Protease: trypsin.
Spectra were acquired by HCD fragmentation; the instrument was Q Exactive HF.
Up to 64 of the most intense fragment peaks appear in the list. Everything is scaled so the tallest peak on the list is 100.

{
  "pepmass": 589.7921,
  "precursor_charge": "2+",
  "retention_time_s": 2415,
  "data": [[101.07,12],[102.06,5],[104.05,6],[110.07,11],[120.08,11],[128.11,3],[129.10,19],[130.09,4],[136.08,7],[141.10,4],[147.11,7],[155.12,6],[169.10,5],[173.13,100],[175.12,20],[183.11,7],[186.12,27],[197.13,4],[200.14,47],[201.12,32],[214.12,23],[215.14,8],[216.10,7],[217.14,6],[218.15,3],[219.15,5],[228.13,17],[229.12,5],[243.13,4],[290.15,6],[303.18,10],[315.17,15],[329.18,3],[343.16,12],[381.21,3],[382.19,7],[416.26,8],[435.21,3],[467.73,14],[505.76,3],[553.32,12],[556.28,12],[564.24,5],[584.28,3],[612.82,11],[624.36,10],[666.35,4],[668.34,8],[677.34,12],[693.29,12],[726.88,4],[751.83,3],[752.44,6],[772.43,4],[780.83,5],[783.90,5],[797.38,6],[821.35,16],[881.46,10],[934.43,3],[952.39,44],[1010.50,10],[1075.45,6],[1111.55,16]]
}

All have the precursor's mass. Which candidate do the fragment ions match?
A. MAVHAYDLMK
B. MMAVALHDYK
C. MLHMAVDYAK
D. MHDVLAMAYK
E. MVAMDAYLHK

C, MLHMAVDYAK.

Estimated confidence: 99%
Assignments:
200.14: y2-H2O
201.12: y2-NH3
129.10: y1-H2O
467.73: y8++
556.28: a5
110.07: imm. H
382.19: b3
147.11: y1
136.08: imm. Y
217.14: a2
797.38: y7
104.05: imm. M
666.35: y6
130.09: y1-NH3
584.28: b5
934.43: y8
381.21: y3
218.15: y2